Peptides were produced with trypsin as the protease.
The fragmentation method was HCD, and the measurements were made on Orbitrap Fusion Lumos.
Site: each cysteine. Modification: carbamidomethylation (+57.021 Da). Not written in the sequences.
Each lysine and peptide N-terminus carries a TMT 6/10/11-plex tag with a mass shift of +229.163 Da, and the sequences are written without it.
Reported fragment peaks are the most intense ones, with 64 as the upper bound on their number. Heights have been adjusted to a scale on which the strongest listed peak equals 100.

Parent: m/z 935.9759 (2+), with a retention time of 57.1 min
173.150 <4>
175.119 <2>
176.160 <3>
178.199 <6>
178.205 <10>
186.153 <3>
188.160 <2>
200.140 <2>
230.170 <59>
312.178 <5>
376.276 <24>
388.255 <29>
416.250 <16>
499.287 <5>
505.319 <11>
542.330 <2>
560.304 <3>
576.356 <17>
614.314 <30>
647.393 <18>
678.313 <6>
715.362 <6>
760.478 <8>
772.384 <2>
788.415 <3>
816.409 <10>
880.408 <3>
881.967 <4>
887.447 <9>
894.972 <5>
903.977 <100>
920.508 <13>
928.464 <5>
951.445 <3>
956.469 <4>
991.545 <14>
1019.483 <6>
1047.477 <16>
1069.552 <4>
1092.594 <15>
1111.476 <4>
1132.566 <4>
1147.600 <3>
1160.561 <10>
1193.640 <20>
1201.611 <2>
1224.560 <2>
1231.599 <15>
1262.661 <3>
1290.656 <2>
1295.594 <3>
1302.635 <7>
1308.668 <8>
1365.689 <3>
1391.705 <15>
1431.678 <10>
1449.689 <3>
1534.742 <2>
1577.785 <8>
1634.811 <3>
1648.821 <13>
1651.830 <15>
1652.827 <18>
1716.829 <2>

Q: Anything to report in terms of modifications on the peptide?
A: Yes. On the peptide: oxidation on M2.

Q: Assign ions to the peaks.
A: 376.276 is y1 +K, 505.319 is y2 +E, 576.356 is y3 +A, 647.393 is y4 +A, 760.478 is y5 +L, 920.508 is y6 +C, 991.545 is y7 +A, 1092.594 is y8 +T, 1193.640 is y9 +T, 1308.668 is y10 +D, 416.250 is b1 +W, 678.313 is b3 +M(ox)D, 880.408 is b5 +TT, 951.445 is b6 +A, 1111.476 is b7 +C, 1224.560 is b8 +L, 1295.594 is b9 +A, 1290.656 is y10-H2O, 1391.705 is y11-CH4SO, 499.287 is b2-CH4SO, 614.314 is b3-CH4SO, 715.362 is b4-CH4SO, 816.409 is b5-CH4SO, 887.447 is b6-CH4SO, 1047.477 is b7-CH4SO, 1160.561 is b8-CH4SO, 1231.599 is b9-CH4SO, 1302.635 is b10-CH4SO, 1431.678 is b11-CH4SO, 388.255 is a1, 903.977 is prec-CH4SO++, 230.170 is cleaved tag

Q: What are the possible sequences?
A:
  WM(ox)DTTACLAAEK, probability 99%